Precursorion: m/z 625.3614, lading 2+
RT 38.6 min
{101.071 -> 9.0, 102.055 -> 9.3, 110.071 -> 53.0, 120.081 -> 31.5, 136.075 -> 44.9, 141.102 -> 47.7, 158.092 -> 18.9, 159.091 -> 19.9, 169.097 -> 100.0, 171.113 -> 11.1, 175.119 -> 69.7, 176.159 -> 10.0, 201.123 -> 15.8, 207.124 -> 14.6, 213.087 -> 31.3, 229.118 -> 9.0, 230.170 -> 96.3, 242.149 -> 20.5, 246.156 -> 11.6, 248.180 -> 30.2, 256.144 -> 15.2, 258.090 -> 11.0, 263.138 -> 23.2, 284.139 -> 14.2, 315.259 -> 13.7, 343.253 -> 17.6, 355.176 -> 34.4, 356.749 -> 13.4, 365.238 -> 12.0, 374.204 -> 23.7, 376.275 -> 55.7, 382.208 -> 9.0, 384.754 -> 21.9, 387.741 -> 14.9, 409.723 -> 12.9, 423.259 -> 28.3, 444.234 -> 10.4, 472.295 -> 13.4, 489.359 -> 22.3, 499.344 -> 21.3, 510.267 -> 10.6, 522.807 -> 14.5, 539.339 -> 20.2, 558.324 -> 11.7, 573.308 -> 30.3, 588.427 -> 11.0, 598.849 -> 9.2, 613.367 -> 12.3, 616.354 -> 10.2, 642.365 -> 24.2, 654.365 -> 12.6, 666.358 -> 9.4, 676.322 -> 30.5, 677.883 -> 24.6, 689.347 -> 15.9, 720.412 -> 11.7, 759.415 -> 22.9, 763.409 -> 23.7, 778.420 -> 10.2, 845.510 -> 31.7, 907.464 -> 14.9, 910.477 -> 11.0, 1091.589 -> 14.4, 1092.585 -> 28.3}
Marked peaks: y1 +R = 175.119, y2 +A = 246.156, y7 = 778.420, y8 +E = 907.464, b1 +[TMT6plex]-I = 343.253, b2 +E = 472.295, b4 +FT = 720.412, y1-NH3 = 158.092, a1 = 315.259, precursor-H2O(2+) = 616.354, E immonium = 102.055, F immonium = 120.081, cleaved tag = 230.170
Sequence: [TMT6plex]-IEFTLNGAR
Match probability: 99%
Explained intensity: 23% | Bonds covered: 5 of 8 | Neutral mass: 1248.708 Da

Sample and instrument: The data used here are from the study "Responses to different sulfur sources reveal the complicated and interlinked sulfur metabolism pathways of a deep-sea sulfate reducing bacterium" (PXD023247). Source species: Oceanidesulfovibrio marinus. Experimental condition: run type: fraction series; strain: CS1; material: cells. The protease here was trypsin. Which instrument and fragmentation? Q Exactive Plus and HCD.